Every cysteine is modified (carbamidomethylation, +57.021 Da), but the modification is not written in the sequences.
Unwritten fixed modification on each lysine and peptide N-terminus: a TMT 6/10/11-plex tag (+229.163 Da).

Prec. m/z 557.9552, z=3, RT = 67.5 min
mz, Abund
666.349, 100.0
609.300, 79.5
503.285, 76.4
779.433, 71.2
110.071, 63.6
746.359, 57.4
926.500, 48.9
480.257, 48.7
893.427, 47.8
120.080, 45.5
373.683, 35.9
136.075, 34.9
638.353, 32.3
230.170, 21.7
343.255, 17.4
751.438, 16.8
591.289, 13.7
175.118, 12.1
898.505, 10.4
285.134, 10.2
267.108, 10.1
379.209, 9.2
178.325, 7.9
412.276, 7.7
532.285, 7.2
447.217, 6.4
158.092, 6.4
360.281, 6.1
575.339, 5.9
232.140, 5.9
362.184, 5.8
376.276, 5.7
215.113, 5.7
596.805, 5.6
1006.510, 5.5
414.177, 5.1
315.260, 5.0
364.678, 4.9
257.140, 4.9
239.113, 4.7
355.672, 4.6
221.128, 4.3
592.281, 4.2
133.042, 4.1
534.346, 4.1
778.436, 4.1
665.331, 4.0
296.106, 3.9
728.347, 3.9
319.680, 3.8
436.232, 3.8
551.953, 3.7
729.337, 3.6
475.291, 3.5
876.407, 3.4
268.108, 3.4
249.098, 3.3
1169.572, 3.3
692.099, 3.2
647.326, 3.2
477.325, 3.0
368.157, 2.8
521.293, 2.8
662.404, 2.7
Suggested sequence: ICYIFHETFGR, confident, 99%
Modified residues: only the fixed ones; Formula: C75[13C]4H115N18[15N]O19S; Theoretical neutral mass: 1670.8442 Da; Share of listed intensity explained: 92%; Bond coverage: 10 of 10; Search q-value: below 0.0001; Organism: Homo sapiens
Peak labels: [(666.35, "b3"), (609.30, "y5"), (503.29, "b2"), (779.43, "b4"), (110.07, "imm H"), (746.36, "y6"), (926.50, "b5"), (480.26, "y4"), (893.43, "y7"), (120.08, "imm F"), (373.68, "y6(2+)"), (136.08, "imm Y"), (638.35, "a3"), (230.17, "tag ion"), (343.26, "b1"), (751.44, "a4"), (591.29, "y5-H2O"), (175.12, "y1"), (898.51, "a5"), (285.13, "internal FH"), (267.11, "internal HE"), (379.21, "y3"), (532.29, "b6(2+)"), (447.22, "y7(2+)"), (158.09, "y1-NH3"), (232.14, "y2"), (362.18, "y3-NH3"), (215.11, "y2-NH3"), (596.81, "b7(2+)"), (1006.51, "y8"), (414.18, "internal FHE"), (315.26, "a1"), (364.68, "y6-H2O(2+)"), (257.14, "internal FH-CO"), (239.11, "internal HE-CO"), (133.04, "imm C(cam)"), (728.35, "y6-H2O"), (551.95, "parent-H2O(3+)"), (729.34, "y6-NH3"), (475.29, "a2"), (876.41, "y7-NH3"), (249.10, "internal HE-H2O"), (1169.57, "y9"), (647.33, "b8(2+)"), (368.16, "internal HET")]

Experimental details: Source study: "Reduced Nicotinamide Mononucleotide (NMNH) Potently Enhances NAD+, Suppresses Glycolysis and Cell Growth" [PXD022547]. Sampled organism(s): Homo sapiens. Recorded for this sample: material: cultured cells. Protease: trypsin. These are HCD spectra acquired on Orbitrap Fusion Lumos.